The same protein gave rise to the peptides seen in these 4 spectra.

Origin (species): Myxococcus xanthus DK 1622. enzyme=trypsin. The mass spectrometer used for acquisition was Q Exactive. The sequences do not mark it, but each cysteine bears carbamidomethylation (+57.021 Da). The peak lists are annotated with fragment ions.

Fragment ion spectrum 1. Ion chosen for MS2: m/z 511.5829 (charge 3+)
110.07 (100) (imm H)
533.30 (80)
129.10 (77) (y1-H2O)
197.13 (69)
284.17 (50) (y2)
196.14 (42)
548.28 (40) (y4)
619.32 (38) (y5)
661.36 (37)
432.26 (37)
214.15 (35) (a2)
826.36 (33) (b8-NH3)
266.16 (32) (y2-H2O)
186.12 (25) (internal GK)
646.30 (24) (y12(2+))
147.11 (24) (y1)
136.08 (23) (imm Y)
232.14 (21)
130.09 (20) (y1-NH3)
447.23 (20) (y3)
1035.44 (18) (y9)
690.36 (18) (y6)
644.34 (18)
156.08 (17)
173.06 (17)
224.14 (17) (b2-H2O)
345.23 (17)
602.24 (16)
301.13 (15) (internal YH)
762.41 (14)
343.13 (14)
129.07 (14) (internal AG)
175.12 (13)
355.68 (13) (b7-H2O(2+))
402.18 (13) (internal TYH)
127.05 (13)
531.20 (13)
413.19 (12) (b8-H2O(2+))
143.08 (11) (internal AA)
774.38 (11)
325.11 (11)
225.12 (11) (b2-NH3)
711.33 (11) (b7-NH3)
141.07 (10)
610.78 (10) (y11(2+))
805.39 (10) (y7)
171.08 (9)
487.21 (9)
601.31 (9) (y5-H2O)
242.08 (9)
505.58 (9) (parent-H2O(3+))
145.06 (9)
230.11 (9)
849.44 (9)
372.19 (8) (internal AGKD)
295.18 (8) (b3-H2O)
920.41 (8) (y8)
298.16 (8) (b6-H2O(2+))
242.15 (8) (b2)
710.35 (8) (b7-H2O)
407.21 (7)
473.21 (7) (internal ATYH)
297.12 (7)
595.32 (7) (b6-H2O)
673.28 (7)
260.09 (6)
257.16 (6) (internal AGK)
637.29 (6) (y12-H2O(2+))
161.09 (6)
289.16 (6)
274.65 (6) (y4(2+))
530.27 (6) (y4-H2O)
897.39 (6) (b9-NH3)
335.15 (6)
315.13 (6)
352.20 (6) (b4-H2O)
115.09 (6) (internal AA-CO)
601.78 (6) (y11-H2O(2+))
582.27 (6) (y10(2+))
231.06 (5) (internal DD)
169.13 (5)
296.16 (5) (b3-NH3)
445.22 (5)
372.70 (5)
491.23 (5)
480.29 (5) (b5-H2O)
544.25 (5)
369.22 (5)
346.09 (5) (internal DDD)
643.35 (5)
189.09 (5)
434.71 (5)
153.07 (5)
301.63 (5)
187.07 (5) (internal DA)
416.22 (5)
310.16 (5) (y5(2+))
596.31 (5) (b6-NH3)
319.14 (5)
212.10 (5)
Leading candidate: QLAGKDDDAATYHK [very strong]
Likely co-fragmented peptide: GDSTQTSLGR [z=2] - b2 = 173.06 | y1 = 175.12 | y2 = 232.14 | b3 = 260.09 | y3 = 345.23 | y4 = 432.26 | y5 = 533.30 | y6 = 661.36 | y7 = 762.41 | y8 = 849.44

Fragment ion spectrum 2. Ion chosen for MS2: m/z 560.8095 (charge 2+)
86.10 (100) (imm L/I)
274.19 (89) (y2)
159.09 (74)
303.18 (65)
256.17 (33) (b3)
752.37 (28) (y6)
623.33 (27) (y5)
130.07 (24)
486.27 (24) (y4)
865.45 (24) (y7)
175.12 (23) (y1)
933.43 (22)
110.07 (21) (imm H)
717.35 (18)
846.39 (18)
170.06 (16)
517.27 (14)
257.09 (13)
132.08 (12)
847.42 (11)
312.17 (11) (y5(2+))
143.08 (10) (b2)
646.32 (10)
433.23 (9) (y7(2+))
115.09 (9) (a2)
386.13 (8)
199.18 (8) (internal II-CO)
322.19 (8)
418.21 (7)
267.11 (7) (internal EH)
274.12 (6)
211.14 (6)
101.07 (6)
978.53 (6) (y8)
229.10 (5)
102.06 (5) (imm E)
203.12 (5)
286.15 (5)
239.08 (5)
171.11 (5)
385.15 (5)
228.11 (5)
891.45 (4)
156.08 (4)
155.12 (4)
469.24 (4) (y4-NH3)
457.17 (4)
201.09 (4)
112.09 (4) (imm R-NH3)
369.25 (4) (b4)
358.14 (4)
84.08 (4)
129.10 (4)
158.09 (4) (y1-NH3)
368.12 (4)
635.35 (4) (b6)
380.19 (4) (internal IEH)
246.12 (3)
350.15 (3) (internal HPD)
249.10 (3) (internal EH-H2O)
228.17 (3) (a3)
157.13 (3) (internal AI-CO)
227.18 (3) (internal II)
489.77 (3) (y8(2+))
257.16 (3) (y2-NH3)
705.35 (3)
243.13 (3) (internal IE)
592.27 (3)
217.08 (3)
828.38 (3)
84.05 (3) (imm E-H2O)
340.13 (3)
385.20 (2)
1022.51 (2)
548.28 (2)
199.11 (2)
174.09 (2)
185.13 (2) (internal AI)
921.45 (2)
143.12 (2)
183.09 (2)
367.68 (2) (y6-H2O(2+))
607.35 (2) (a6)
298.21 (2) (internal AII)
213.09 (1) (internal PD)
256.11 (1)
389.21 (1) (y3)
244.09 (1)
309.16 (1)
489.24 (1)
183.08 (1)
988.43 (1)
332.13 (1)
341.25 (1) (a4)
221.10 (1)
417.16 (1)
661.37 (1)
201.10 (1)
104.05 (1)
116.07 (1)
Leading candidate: AAIIEHPDVR [very strong]
Likely co-fragmented peptide: WSEAEVDQR [z=2] - y2 = 303.18 | y3 = 418.21 | y4 = 517.27 | y5 = 646.32 | y6 = 717.35 | y7 = 846.39 | y8 = 933.43

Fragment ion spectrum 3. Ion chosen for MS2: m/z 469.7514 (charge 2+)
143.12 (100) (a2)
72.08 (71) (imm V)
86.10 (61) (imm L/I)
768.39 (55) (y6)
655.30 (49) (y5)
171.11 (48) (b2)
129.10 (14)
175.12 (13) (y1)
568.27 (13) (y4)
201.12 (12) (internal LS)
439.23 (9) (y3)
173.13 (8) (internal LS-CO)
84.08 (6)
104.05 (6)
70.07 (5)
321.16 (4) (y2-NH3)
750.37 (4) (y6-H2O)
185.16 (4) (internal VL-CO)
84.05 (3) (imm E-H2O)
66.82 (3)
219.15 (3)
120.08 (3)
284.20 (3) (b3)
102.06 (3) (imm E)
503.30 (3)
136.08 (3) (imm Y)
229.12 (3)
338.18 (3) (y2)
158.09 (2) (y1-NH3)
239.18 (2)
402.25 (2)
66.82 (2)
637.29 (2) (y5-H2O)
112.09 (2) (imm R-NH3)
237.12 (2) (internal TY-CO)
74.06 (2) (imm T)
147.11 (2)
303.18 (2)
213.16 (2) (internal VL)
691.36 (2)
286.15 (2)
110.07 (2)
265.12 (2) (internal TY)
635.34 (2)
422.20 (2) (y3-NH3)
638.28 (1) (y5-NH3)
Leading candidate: AVLSETYR [very strong]

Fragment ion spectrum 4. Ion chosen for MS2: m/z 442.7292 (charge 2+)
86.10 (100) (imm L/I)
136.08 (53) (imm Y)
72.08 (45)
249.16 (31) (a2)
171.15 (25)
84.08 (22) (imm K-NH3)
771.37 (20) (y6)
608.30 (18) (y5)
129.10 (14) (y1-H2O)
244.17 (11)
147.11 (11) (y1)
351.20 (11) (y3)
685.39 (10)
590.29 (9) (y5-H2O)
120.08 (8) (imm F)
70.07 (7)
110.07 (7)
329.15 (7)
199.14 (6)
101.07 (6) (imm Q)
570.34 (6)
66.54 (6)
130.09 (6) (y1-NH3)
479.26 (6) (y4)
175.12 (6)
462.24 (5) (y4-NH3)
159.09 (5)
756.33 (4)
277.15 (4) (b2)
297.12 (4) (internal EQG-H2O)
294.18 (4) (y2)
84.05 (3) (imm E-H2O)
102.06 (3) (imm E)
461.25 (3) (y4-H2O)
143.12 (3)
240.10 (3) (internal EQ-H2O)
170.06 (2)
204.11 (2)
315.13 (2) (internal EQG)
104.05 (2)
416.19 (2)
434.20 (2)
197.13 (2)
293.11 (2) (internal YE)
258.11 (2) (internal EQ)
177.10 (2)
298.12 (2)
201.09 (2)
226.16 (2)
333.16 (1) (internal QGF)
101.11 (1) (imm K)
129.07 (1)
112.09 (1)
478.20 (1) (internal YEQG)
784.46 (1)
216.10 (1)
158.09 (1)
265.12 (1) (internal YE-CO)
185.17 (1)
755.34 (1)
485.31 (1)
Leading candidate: LYEQGFK [very strong]

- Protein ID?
  Acyl-CoA dehydrogenase (MXAN_4671, Q1D3D6).

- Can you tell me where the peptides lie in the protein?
  AVLSETYR (44-51), LYEQGFK (89-95), AAIIEHPDVR (345-354), QLAGKDDDAATYHK (383-396).

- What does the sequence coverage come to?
  They account for 39 of the protein's 614 residues (6%).